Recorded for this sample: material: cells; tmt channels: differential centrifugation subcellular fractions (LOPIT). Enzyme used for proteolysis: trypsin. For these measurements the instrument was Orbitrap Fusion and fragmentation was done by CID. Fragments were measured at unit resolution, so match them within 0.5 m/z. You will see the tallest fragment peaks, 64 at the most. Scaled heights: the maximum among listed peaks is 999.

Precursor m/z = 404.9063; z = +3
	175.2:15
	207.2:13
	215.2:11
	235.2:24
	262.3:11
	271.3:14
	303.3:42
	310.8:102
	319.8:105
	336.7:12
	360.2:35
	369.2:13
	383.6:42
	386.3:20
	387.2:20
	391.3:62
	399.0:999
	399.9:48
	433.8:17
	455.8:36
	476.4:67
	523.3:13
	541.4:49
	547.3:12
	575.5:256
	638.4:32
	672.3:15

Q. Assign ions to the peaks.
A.
303.3	y3
541.4	y5
638.4	y6
319.8	y6^2
476.4	b2
575.5	b3
455.8	b6^2
386.3	y4-H2O
310.8	y6-H2O^2
360.2	y7-H2O^2
399.0	parent-H2O^3

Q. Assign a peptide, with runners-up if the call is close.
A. [+229.1629]-VFVPHTAGR
ID confidence: 0.99

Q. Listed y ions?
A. y3, y5 and y6.

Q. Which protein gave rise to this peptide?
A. 40S ribosomal protein S5-2 (PAPYR_2054, A0ABQ8UT22), residues 36 to 44.